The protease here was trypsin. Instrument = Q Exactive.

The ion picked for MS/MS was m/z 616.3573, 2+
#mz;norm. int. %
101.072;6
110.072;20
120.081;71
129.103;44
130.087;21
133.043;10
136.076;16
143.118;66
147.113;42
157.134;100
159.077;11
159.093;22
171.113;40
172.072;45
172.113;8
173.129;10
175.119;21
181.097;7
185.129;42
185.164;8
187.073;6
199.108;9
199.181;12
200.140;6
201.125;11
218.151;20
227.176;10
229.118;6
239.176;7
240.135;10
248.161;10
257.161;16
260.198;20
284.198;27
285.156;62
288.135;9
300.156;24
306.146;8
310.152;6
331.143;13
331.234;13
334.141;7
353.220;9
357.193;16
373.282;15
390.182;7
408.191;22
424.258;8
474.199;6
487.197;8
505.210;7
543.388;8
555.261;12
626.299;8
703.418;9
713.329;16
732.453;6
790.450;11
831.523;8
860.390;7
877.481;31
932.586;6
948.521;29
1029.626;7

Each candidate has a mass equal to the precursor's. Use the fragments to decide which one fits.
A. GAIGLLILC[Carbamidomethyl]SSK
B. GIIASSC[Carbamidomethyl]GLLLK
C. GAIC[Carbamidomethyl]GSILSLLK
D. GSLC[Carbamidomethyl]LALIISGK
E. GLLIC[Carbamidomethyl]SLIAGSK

It's B: GIIASSC[Carbamidomethyl]GLLLK. The b and y ions that match come to 1 for A, 10 for B, 3 for C, 1 for D and 4 for E.

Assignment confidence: confident, 99%
Assigned peaks: 129.103 y(1)-18, 130.087 y(1)-17, 133.043 imm C(cam), 143.118 a(2), 147.113 y(1), 171.113 b(2), 260.198 y(2), 284.198 b(3), 331.143 internal C[Carbamidomethyl]GL, 373.282 y(3), 424.258 b(5)-18, 543.388 y(5), 703.418 y(6), 790.450 y(7), 877.481 y(8), 948.521 y(9)